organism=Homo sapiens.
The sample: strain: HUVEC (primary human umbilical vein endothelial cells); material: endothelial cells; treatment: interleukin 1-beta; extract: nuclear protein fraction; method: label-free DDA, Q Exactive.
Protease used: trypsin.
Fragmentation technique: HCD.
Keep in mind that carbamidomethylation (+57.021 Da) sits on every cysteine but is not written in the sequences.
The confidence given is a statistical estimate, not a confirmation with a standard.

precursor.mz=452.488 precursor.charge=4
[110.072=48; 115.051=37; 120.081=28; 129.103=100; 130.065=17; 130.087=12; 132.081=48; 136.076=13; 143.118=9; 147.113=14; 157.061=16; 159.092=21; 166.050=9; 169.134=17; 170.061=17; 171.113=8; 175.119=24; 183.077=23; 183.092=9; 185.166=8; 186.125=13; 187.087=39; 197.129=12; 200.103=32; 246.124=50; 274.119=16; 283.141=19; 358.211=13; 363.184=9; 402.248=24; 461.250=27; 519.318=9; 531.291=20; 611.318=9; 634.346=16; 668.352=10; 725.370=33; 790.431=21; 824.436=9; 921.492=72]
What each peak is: 921.492 (y9); 246.124 (a2); 110.072 (imm. H); 725.370 (y7); 461.250 (y9^2+); 402.248 (y4); 175.119 (y1); 159.092 (imm. W); 531.291 (y5); 274.119 (b2); 668.352 (y6); 824.436 (y8); 611.318 (y12^2+)
Matches:
- SWAQLN(+0.98)GKPVGHEGGLR - very high
PTMs: deamidation on N6
Chemical formula: C79H123N25O24
Calculated monoisotopic mass: 1805.9173 Da
Bond coverage: 9 of 16
Neutral mass: 1805.923 Da
Residues whose order the peaks leave open: S1-W2, A3-L5, N6-K8, G14-L16